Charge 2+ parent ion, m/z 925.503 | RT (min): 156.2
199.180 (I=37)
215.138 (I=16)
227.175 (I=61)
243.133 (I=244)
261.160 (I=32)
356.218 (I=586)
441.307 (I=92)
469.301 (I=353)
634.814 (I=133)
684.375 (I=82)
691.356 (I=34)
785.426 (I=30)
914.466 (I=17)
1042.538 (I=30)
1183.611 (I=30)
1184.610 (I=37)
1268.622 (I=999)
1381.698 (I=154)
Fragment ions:
199.180	internal-LI-CO
215.138	a2
227.175	internal-LI
243.133	b2
356.218	b3
441.307	a4
469.301	b4
634.814	y12^2+
684.375	y7
691.356	y13^2+
785.426	y8
914.466	y9
1268.622	y12
1381.698	y13
What it could be: {"IELILPEQETPAQAAAR": "99%"}
Explained intensity: 96%
Bond coverage: 7 of 16
Source protein: DNA polymerase III subunit gamma/tau (dnaX, Q88F30)
Residues: 629-645
Taxon: Pseudomonas putida
Neutral mass: 1848.991 Da
Order not shown by the fragments: I1-E2, P6-Q8, P11-R17

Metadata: Sampled organism(s): Pseudomonas putida KT2440. Conditions of this sample: strain: PaW85 (KT2440 isogenic); material: whole cells; genotype: rluA deletion; medium: M9 glucose + casamino acids; time: mid-log phase. Cleavage enzyme: trypsin. Tandem mass spectra were obtained on LTQ Orbitrap XL.